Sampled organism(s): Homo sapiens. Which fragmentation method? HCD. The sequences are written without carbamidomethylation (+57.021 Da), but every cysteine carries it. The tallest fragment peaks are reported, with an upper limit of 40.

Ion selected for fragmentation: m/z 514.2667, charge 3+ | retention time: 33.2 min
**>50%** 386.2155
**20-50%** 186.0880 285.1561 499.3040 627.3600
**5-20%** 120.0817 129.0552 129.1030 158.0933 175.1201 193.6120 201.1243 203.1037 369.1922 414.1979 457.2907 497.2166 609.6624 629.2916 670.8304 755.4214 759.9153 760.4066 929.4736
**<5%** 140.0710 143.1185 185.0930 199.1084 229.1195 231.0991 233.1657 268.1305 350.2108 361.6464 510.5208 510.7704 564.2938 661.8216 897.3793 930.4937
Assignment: NAVEPTSSQQIPNR (99%)
PTMs: none | Mass error: +9.2 ppm | Share of listed intensity explained: 68% | Species: Homo sapiens | Neutral mass: 1539.778 Da | Order not fixed by the main ion series: N1-A2, P5-T6, P12-N13
Annotated peaks: y1 175.12 | y3 386.22 | y3(2+) 193.61 | y4 499.30 | y5 627.36 | y6 755.42 | y8 929.47 | y10(2+) 564.29 | b2 186.09 | b3 285.16 | b4 414.20 | y3-NH3 369.19 | b3-NH3 268.13 | a2 158.09 | internal PT 199.11 | internal VE-CO 201.12 | internal VE 229.12 | internal PTSSQQ 629.29